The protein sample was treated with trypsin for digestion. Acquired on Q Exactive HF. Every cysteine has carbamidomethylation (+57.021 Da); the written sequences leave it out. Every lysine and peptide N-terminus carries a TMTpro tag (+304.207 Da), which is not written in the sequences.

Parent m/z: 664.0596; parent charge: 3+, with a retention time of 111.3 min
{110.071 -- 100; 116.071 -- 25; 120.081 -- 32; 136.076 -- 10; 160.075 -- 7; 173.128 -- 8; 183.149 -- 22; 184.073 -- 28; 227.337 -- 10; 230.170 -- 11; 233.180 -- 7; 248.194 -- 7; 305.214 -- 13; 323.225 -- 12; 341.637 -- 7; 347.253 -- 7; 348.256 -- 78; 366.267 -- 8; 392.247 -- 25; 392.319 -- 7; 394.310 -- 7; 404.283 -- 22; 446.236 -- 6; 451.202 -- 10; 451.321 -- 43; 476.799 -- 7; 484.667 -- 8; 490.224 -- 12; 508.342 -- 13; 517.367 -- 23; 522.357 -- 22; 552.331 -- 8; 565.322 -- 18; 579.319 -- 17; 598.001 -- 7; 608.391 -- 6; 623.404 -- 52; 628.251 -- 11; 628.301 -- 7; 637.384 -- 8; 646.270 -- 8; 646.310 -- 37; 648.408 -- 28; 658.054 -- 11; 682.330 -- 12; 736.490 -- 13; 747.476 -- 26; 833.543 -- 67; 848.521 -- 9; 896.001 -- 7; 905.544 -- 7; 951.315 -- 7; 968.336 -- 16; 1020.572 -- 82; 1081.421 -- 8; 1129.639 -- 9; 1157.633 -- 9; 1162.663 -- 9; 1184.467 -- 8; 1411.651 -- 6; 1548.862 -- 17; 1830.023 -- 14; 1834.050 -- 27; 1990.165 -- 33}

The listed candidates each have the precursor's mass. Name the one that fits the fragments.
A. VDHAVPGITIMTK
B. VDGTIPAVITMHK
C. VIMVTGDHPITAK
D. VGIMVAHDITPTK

Answer: C
Series b and y, matched ions: 2 for A, 3 for B, 14 for C and 2 for D.

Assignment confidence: 0.99
Fragment matches:
ion	m/z
immonium H	110.07
whole tag	305.21
b(1)	404.28
y(1)	451.32
y(6)-H2O^2	476.80
b(2)	517.37
y(2)	522.36
b(8)^2	579.32
y(3)	623.40
b(3)	648.41
p-H2O^3	658.05
y(4)	736.49
b(4)	747.48
y(5)	833.54
b(5)	848.52
b(6)	905.54
b(7)	1020.57
a(8)	1129.64
b(8)	1157.63
p	1990.17